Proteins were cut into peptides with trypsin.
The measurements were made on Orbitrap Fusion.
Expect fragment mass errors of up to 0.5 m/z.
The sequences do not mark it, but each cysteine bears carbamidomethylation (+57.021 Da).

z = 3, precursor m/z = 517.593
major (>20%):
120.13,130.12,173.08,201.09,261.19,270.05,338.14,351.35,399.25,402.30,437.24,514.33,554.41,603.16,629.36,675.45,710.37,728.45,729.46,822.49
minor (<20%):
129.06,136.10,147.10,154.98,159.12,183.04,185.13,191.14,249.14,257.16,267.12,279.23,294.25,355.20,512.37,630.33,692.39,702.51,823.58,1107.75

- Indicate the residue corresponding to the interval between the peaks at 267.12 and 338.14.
  Gap: 71.02 | Match: alanine (A) | Residue mass: 71.04

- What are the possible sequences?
  EHAVWSLVDYGFK
Estimated confidence: 99%
Lower-ranked matches: none in contention

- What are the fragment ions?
  120.13 = imm. F, 129.06 = y1-H2O, 130.12 = y1-NH3, 136.10 = imm. Y, 147.10 = y1, 159.12 = imm. W, 249.14 = b2-H2O, 267.12 = b2, 294.25 = y2, 338.14 = b3, 351.35 = y3, 437.24 = b4, 514.33 = y4, 629.36 = y5, 630.33 = y5 isotope, 692.39 = b6-H2O, 702.51 = y12-H2O++, 710.37 = b6, 728.45 = y6, 729.46 = y6 isotope

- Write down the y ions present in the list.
  y1, y2, y3, y4, y5 and y6.